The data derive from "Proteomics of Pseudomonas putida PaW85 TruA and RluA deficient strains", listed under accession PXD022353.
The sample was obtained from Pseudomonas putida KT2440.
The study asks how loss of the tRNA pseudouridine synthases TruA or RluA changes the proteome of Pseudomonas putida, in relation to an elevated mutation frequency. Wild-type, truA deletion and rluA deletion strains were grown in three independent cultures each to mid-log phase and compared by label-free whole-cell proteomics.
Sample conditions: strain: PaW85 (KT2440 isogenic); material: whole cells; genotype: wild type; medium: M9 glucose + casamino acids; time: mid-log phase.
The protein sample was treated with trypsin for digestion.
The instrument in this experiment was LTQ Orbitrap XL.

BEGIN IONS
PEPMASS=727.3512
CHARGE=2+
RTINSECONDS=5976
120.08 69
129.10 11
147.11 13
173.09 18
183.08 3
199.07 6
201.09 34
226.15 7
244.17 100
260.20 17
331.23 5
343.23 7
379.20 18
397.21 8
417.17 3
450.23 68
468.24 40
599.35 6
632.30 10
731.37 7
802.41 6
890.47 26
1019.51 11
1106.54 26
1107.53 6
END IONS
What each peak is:
- imm(F), 120.08
- y1-H2O+, 129.10
- y1+, 147.11
- a2+, 173.09
- b2-H2O+, 183.08
- b2+, 201.09
- y2-H2O+, 226.15
- y2+, 244.17
- y3+, 343.23
- b4-H2O+, 417.17
- y5+, 599.35
- y7+, 890.47
- y8+, 1019.51
- y9+, 1106.54
Rank 1: EAFSEYQQQVPK, probability 99%
Modified residues: none
Monoisotopic mass: 1452.6885 Da
Matched intensity: 63%
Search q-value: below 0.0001
Source protein: Uncharacterized protein (PP_5467, A0A140FW16)
Protein's organism: Pseudomonas putida
Neutral mass: 1452.688 Da